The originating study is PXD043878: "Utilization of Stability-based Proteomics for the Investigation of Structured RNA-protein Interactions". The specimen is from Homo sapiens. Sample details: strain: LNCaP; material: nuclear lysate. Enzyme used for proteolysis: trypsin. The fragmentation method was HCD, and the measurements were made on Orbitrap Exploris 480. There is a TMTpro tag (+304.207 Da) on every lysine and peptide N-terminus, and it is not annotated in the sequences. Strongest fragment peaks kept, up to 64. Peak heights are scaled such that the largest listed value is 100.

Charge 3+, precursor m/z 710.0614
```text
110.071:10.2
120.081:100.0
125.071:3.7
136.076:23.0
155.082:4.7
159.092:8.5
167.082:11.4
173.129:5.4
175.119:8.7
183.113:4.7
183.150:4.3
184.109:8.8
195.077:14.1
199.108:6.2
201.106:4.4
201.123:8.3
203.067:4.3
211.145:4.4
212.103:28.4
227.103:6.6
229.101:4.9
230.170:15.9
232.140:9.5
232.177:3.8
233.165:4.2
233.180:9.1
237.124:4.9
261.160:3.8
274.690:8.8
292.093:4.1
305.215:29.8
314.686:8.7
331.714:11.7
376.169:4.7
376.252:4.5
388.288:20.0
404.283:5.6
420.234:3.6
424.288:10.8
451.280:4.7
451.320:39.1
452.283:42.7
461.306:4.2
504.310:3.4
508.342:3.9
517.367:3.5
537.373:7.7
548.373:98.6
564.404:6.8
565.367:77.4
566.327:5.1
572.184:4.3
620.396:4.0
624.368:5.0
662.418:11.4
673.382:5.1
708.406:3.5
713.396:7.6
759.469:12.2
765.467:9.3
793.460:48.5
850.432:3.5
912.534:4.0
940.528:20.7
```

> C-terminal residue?
K = lysine.

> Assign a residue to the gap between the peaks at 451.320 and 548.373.
gap=97.053; residue=proline (P); residue mass=97.053

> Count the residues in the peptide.
It has 13 residues.

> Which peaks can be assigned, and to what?
451.320 = y1 +K; 548.373 = y2 +P; 274.690 = y2 2+; 331.714 = y3 2+ +N; 759.469 = y4 +P; 452.283 = b1 +F; 565.367 = b2 +L; 662.418 = b3 +P; 793.460 = b4 +M; 940.528 = b5 +F; 424.288 = a1; 537.373 = a2; 765.467 = a4; 912.534 = a5; 173.129 = internal LS-CO; 183.113 = internal LS-H2O; 183.150 = internal LP-CO; 184.109 = internal NP-CO; 201.106 = internal PM-CO; 201.123 = internal LS; 203.067 = internal SD; 211.145 = internal LP; 212.103 = internal NP; 229.101 = internal PM; 233.165 = internal FL-CO; 261.160 = internal FL; 376.169 = internal PMF; 120.081 = F immonium; 305.215 = tag ion

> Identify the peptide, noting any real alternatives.
FLPMFLSDNPNPK
Certainty: secure, 99%
Alternative assignments: none in contention

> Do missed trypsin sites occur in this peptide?
No missed cleavages.